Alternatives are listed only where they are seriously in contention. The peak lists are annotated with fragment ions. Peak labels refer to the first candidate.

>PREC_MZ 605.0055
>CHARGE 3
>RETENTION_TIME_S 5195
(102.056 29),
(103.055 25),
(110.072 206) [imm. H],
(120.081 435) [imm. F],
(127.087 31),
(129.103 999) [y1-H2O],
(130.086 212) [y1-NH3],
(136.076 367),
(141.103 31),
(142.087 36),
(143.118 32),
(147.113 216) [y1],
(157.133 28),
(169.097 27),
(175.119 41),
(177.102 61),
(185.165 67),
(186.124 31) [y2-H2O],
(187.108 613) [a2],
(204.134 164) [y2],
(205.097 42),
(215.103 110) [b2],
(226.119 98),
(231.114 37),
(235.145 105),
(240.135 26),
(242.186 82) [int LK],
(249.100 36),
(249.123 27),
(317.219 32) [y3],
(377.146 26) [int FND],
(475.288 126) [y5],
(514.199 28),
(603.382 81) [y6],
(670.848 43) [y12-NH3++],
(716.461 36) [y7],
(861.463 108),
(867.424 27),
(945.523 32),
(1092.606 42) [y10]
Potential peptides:
1. DVLKQHFNDLKGTLGK (almost certain, 99%)
Formula: C81H133N23O24; Backbone bonds with an ion: 8 of 15; Organism: Homo sapiens; Measured neutral mass: 1811.995 Da; Order not fixed by the main ion series: D1-V2, L3-H6, F7-D9, G12-T13

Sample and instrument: This one is from Homo sapiens. The sample: material: peripheral blood mononuclear cells; treatment: untreated control; extract: cytoplasmic proteins; method: LC-MS/MS, Q Exactive. The digest was prepared with trypsin. For these spectra the fragmentation method was HCD.